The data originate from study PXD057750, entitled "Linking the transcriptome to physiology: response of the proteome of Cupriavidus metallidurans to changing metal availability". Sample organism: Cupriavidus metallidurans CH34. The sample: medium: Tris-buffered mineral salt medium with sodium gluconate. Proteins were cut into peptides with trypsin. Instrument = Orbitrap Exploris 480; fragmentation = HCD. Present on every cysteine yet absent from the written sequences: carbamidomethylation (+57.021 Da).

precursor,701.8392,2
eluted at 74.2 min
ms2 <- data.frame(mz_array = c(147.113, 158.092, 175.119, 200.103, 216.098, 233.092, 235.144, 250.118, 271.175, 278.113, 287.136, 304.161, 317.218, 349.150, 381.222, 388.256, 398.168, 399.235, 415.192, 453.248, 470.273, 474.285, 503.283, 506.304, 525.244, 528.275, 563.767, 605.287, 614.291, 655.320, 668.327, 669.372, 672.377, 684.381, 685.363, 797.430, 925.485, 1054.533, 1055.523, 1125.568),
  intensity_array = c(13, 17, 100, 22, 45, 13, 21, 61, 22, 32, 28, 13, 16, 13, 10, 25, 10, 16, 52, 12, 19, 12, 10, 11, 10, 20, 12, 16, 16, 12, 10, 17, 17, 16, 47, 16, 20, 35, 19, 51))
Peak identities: 158.09 = y1-NH3; 175.12 = y1; 250.12 = a2; 278.11 = b2; 349.15 = b3; 506.30 = y4; 669.37 = y5; 797.43 = y6; 925.49 = y7; 1054.53 = y8; 1125.57 = y9
Hits: {"NYAEQQYALFR": 0.99}
Theoretical neutral mass: 1401.6677 Da | Error: -2.8 ppm | Protein's organism: Cupriavidus metallidurans | Precursor neutral mass: 1401.664 Da | Order not fixed by the main ion series: N1-Y2, A8-F10